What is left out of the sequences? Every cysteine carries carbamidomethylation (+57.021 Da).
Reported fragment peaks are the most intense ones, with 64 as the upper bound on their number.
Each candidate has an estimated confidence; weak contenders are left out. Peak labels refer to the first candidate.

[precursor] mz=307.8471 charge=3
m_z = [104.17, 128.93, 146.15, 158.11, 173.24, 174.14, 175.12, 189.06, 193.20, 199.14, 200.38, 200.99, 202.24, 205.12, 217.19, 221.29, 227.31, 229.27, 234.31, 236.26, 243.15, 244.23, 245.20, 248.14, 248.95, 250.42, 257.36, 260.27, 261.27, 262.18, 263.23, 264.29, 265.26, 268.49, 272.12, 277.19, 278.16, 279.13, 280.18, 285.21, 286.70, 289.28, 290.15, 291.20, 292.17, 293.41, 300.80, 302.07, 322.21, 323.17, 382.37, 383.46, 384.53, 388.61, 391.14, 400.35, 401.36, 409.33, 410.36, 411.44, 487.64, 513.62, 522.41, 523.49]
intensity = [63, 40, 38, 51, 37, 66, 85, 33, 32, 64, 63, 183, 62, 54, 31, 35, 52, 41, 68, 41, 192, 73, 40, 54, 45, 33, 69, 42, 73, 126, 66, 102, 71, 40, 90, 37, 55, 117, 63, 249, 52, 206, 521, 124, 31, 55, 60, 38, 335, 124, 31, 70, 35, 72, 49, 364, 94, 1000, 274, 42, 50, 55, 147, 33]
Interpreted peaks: 409.33 y3 | 400.35 b3 | 322.21 y2 | 410.36 y3 13C | 285.21 b2 | 200.99 b3^2+ or b5^3+ | 522.41 y4 | 401.36 b3 13C | 175.12 y1 | 523.49 y4 13C
Putative peptide: RKDISFR
Match confidence: very strong, 98%
PTMs: none; Chemical formula: C40H68N14O11; Calculated mass: 920.5192 Da; Mass error: +0.3 ppm; Intensity explained: 42%; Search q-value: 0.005; From protein: Probable helicase senataxin (Setx, A2AKX3); Protein's organism: Mus musculus; Order taken from the database: R1-K2

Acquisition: Sample species: Mus musculus. Sample details: strain: Neuro2A; material: anti-FLAG immunoprecipitate from whole cell extract; extract: anti-FLAG affinity purification, SDS-PAGE. The peptides result from digestion with trypsin. Instrument for these spectra: LTQ Orbitrap. MS2 resolution: low (0.5 m/z tolerance).